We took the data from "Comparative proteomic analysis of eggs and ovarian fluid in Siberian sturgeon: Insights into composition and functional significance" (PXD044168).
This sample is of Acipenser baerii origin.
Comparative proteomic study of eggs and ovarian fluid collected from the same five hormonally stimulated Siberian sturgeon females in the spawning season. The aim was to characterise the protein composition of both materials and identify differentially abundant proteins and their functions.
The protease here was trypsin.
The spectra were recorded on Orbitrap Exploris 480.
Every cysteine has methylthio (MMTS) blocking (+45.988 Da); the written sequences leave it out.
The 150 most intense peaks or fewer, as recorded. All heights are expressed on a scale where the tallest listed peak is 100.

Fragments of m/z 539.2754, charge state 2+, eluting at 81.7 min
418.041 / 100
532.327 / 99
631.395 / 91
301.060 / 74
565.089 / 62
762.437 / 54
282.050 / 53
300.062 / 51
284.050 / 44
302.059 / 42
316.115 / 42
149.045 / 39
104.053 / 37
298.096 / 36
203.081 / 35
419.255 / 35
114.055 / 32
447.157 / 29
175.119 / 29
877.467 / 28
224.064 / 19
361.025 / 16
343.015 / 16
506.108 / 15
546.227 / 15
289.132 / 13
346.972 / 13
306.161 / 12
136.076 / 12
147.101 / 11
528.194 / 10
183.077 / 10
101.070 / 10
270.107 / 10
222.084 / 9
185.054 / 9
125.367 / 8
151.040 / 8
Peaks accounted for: immonium M 104.053, b1 114.055, y1 175.119, b2-H2O 183.077, y2-NH3 289.132, y2 306.161, b3 316.115, b4 447.157, y4 532.327, b5 546.227, y5 631.395, y6 762.437, y7 877.467
Peptide: (ac)-ASDMVLLMR (99%)
Chemical formula: C45H80N12O14S2
Explained intensity: 40%
Backbone bonds with an ion: 7 of 8
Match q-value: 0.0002
Neutral mass: 1076.536 Da